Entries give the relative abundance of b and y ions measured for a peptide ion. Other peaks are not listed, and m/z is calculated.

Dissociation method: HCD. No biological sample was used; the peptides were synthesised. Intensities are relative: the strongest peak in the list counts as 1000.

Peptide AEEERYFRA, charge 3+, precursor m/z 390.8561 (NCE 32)
[201.087,110] b2
[246.156,50] y2
[356.698,170] y5^2+
[393.224,130] y3
[421.219,430] y6^2+
[485.741,910] y7^2+
[541.257,310] b8^2+
[550.262,1000] y8^2+
[556.288,230] y4

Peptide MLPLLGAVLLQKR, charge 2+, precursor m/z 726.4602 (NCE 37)
[175.119,190] y1
[245.132,180] b2
[303.214,40] y2
[342.185,140] b3
[431.272,70] y3
[442.787,40] y8^2+
[455.269,70] b4
[499.329,120] y9^2+
[544.357,120] y4
[555.872,40] y10^2+
[604.398,200] y11^2+
[657.441,190] y5
[756.509,200] y6
[827.546,160] y7
[884.568,1000] y8
[997.652,650] y9
[1110.736,140] y10
[1207.788,330] y11

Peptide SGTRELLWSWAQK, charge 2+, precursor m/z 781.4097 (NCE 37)
[147.113,480] y1
[275.171,310] y2
[346.208,400] y3
[402.210,70] b4
[472.253,30] b8^2+
[515.769,110] b9^2+
[531.252,140] b5
[532.288,70] y4
[619.320,190] y5
[644.336,250] b6
[757.420,700] b7
[805.399,70] y6
[918.483,40] y7
[943.500,500] b8
[1030.532,1000] b9
[1216.611,330] b10
[1287.648,420] b11

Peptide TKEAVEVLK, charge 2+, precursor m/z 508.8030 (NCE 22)
[147.113,60] y1
[230.150,450] b2
[260.197,30] y2
[359.193,110] b3
[359.265,40] y3
[430.230,30] b4
[458.279,150] y8^2+
[488.308,50] y4
[529.298,40] b5
[587.376,70] y5
[658.413,220] y6
[757.409,50] b7
[787.456,1000] y7
[870.493,80] b8

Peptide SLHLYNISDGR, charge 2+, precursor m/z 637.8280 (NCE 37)
[175.119,70] y1
[201.123,30] b2
[232.140,830] y2
[338.182,840] b3
[347.167,30] y3
[434.199,90] y4
[451.266,120] b4
[537.770,210] y9^2+
[547.283,90] y5
[614.330,30] b5
[661.326,270] y6
[728.373,30] b6
[824.390,1000] y7
[937.474,750] y8
[1074.533,100] y9